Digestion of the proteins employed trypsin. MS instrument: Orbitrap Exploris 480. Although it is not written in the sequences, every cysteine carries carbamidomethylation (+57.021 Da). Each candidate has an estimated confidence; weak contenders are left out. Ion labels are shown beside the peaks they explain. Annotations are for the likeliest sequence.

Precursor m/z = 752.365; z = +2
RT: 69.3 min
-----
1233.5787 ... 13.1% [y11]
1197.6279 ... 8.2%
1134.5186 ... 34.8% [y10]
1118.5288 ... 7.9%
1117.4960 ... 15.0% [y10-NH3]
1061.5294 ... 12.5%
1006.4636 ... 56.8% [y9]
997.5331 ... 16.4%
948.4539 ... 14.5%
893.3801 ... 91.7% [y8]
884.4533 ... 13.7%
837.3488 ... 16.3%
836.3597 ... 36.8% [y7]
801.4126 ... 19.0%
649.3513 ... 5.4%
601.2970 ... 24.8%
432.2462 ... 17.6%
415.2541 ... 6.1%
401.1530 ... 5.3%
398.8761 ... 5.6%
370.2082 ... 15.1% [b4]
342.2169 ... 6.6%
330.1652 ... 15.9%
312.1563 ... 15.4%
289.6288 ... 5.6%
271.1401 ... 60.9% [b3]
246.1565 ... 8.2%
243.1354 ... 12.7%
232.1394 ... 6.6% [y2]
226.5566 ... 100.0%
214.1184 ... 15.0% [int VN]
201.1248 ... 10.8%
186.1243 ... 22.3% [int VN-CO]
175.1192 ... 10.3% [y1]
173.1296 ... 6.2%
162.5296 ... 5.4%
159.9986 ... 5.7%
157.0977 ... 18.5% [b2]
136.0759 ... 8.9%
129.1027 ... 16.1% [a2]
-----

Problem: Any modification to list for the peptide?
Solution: No modification to report.

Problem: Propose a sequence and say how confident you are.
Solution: GVNVQLGPMMNMGR (99%)
Likely co-fragmented peptide: IESILM(ox)SLPEEAR, charge 2, m/z 752.39; its peaks: b2 at 243.1354, y2 at 246.1565, b3 at 330.1652, y5 at 601.2970, y7 at 801.4126, y9 at 1061.5294